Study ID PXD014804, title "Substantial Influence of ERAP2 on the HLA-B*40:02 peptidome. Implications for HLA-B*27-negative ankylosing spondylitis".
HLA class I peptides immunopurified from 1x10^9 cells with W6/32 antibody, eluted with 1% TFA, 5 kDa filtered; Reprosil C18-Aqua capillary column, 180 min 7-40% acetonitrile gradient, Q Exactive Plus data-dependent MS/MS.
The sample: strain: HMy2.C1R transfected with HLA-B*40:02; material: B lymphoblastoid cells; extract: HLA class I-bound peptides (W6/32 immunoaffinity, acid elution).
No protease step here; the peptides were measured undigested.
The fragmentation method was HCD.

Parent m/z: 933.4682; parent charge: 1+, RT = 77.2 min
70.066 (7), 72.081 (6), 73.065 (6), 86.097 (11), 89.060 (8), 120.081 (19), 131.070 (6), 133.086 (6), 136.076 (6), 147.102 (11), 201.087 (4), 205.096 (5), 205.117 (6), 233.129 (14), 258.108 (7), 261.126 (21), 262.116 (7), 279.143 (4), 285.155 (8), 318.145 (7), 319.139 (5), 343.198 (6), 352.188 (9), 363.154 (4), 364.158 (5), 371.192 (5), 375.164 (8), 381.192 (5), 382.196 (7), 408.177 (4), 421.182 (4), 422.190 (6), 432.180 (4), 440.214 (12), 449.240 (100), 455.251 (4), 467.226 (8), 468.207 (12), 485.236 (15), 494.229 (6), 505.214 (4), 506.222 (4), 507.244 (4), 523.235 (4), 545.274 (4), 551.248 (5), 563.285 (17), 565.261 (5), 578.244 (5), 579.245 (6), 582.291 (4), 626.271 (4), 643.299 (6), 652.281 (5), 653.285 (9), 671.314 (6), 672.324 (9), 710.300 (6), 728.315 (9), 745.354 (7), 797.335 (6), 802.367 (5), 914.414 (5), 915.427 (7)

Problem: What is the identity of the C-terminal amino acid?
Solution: L/I (leucine or isoleucine).

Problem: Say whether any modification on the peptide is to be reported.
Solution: No modifications to list.

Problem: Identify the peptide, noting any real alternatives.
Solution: {"AEGLNPYGL": 0.99}

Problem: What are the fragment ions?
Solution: y4 = 449.240 | PY internal = 261.126 | y5 = 563.285 | b5 = 485.236 | PY-CO internal = 233.129 | b5-NH3 = 468.207 | Imm-L/I = 86.097 | b7-NH3 = 728.315 | y3 = 352.188 | b5-H2O = 467.226 | NPY internal = 375.164 | GLN internal = 285.155 | PYG internal = 318.145 | b3 = 258.108 | b7 = 745.354 | Imm-P = 70.066 | Imm-Y = 136.076 | a4 = 343.198 | b6-NH3 = 565.261 | b4 = 371.192 | b8 = 802.367 | b2 = 201.087 | b6 = 582.291

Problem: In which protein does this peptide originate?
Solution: Fermitin family homolog 3 (FERMT3, Q86UX7), residues 498 to 506.

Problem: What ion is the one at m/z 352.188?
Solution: The peak at m/z 352.188 is assigned to y3, which represents the last 3 residues (YGL), charge 1+.